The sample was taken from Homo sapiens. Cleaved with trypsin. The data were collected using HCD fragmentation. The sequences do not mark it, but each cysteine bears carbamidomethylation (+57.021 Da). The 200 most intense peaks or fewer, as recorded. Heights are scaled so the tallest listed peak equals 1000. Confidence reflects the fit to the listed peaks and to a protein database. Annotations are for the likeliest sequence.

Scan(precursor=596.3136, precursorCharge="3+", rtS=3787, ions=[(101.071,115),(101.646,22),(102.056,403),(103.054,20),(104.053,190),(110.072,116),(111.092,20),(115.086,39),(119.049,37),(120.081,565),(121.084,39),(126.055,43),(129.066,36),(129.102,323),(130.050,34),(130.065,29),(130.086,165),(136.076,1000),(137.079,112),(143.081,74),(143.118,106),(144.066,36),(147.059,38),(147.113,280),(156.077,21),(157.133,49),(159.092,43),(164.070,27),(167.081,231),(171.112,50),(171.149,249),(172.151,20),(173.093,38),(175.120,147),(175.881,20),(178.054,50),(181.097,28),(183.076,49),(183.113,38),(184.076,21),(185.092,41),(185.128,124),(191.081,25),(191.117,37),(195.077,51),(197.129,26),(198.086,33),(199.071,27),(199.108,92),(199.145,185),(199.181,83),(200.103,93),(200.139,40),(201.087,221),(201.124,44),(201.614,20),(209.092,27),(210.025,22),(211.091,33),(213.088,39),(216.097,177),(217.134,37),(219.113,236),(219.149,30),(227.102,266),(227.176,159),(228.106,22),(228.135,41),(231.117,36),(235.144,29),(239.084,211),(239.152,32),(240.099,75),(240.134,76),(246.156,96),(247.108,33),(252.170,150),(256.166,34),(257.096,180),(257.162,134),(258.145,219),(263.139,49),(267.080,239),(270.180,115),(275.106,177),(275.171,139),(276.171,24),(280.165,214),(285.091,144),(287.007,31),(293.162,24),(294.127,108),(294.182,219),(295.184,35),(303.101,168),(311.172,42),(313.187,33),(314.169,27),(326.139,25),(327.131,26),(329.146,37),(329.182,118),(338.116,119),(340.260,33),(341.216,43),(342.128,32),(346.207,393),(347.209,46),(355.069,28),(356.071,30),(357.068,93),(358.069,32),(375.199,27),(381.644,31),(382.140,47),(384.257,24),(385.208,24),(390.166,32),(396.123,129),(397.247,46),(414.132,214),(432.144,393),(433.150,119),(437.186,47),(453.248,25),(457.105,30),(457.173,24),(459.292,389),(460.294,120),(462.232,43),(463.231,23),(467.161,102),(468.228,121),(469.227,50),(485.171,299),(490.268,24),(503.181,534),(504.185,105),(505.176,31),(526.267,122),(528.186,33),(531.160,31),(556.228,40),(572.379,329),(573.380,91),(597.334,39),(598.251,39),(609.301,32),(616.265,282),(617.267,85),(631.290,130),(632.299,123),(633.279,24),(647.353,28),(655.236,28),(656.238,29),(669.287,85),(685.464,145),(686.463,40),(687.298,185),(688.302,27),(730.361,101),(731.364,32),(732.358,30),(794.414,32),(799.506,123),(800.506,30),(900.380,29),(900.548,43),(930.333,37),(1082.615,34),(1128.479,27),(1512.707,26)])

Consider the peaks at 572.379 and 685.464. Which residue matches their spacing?
The spacing comes out at 113.085. That corresponds to leucine or isoleucine (L/I), residue mass 113.084.

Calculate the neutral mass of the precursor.
1785.919 Da, which is the difference m/z − 1.00728 multiplied by 3.

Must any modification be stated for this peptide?
Yes. To report: acetylation on the N-terminus.

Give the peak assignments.
- immonium Q, 101.071
- immonium E, 102.056
- immonium M, 104.053
- y1-H2O, 129.102
- y1-NH3, 130.086
- a1, 144.066
- y1, 147.113
- int. ALA, 256.166
- y2-H2O, 257.162
- y2-NH3, 258.145
- a2, 275.106
- y2, 275.171
- y2 M+1, 276.171
- b2-H2O, 285.091
- b2, 303.101
- int. LAQ, 313.187
- int. EAL, 314.169
- y3-NH3, 329.182
- int. LLL, 340.260
- int. NLL, 341.216
- y3, 346.207
- y3 M+1, 347.209
- int. EALA, 385.208
- b3-H2O, 414.132
- b3, 432.144
- b3 M+1, 433.150
- y4, 459.292
- y4 M+1, 460.294
- b4-H2O, 485.171
- b4, 503.181
- b4 M+1, 504.185
- y5, 572.379
- y5 M+1, 573.380
- b5-H2O, 598.251
- b5, 616.265
- b5 M+1, 617.267
- b6-H2O, 669.287
- y6, 685.464
- y6 M+1, 686.463
- b6, 687.298
- b6 M+1, 688.302
- y7, 799.506
- y7 M+1, 800.506
- y8, 900.548
- y10-H2O, 1082.615

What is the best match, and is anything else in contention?
[Acetyl]-EMEALAAETNLLLAQK [0.99]

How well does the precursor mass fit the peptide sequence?
m/z (calc) = 596.3134; error = +0.4 ppm.

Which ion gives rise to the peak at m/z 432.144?
The signal at m/z 432.144 corresponds to b3, namely the first 3 residues (EME), charge 1+.

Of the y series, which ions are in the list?
y1, y2, y3, y4, y5, y6, y7 and y8.